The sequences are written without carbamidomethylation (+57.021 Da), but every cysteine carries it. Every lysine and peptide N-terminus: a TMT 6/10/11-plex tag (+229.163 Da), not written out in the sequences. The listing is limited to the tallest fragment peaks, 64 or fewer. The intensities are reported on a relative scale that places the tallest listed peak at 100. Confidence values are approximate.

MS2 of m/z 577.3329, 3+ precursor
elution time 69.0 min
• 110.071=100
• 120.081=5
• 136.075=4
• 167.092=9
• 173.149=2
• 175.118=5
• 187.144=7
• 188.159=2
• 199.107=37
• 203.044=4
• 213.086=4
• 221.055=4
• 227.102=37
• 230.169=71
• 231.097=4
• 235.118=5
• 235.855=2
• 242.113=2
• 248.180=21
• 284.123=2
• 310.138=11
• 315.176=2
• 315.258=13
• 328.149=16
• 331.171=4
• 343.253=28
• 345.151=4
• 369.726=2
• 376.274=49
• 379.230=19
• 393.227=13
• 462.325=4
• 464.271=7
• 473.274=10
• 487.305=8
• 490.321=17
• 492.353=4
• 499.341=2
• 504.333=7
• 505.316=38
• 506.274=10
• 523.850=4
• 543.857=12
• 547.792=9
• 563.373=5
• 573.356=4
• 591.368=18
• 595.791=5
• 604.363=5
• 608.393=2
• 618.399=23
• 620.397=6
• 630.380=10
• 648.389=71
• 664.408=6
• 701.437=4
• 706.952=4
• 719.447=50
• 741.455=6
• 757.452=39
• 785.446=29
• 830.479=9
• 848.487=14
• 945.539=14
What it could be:
1. LFTGHPETLEK (prob. 99%)
Modified residues: only the fixed ones | Formula: C74[13C]8H130N16[15N]2O22 | Cleavages seen: 10 of 10 | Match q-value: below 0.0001 | Protein: Myoglobin (MB, P68082) | Residues: 33-43 | Species: Equus caballus
Marked peaks: 110.071 immonium H; 230.169 whole tag; 648.389 b4; 719.447 y4; 376.274 y1; 757.452 a5; 505.316 y2; 199.107 int PE-CO; 227.102 int PE; 785.446 b5; 343.253 b1; 618.399 y3; 591.368 b3; 490.321 b2; 328.149 int PET; 945.539 y6; 848.487 y5; 393.227 b5 2+; 315.258 a1; 310.138 int PET-H2O; 506.274 b7 2+; 630.380 b4-H2O; 473.274 y6 2+; 830.479 y5-H2O; 547.792 b8-H2O 2+; 487.305 y2-H2O; 464.271 y6-H2O 2+; 620.397 a4; 120.081 immonium F; 235.118 int HP; 563.373 a3; 462.325 a2; 701.437 y4-H2O; 573.356 b3-H2O; 213.086 int ET-H2O; 231.097 int ET

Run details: Sample species: Mus musculus. The sample: material: CD4+ T cell blasts; extract: streptavidin affinity purification; mixed: p110δ-AviTag vs control pull-down, unstimulated vs TCR-stimulated. The peptides come from proteins digested with trypsin. The instrument in this experiment was Q Exactive Plus; ions were fragmented by HCD.